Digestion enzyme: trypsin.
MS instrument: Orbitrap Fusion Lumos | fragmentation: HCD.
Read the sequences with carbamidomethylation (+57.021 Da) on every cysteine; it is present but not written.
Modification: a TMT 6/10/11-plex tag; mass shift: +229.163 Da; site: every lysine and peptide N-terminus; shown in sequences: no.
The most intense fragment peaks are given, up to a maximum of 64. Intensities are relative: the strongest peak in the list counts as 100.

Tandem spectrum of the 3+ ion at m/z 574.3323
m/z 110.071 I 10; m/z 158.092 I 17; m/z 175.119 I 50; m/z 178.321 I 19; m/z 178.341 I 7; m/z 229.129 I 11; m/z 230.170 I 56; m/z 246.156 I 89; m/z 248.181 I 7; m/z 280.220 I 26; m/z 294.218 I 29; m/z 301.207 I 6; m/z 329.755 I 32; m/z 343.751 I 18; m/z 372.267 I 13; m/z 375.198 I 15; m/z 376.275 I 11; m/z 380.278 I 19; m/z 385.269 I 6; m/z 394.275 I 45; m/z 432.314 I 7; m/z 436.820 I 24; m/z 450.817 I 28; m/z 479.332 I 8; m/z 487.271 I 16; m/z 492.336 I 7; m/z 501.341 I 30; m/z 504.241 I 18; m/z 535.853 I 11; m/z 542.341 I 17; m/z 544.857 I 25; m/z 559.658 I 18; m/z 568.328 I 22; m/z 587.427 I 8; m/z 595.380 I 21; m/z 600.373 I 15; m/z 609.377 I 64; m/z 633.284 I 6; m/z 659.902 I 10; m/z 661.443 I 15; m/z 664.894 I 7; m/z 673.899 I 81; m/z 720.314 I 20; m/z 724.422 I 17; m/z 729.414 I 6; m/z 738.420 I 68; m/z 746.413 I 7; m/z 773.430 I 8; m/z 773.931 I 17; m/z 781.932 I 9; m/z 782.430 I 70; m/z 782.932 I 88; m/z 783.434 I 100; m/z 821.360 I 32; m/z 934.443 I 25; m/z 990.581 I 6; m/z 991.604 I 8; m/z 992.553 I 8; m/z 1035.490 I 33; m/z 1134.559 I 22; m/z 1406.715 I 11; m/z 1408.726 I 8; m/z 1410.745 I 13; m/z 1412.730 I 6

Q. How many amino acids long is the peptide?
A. A total of 11 residues.

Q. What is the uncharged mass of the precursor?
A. By the relation M = (m/z − 1.00728) × 3, M is 1719.975 Da.

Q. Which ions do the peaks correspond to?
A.
mz,ion
175.12,y1+
246.16,y2+
375.20,y3+
504.24,y4+
633.28,y5+
720.31,y6+
821.36,y7+
934.44,y8+
1035.49,y9+
1134.56,y10+
587.43,b1+
294.22,b1++
343.75,b2++
394.28,b3++
450.82,b4++
501.34,b5++
544.86,b6++
609.38,b7++
673.90,b8++
738.42,b9++
773.93,b10++
158.09,y1-NH3+
229.13,y2-NH3+
385.27,b3-H2O++
492.34,b5-H2O++
535.85,b6-H2O++
600.37,b7-H2O++
664.89,b8-H2O++
729.41,b9-H2O++
568.33,prec-H2O+++
230.17,intact tag

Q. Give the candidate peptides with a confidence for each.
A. KVTLTSEEEAR
How sure: 99%

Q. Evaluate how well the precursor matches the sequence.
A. m/z (calc) = 574.3330; error = -1.3 ppm.

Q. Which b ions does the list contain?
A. b1, b2, b3, b4, b5, b6, b7, b8, b9 and b10.

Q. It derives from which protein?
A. L-lactate dehydrogenase A chain (LDHA, P00338), residues 305 to 315.

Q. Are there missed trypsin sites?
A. Total missed: 1 (after K1).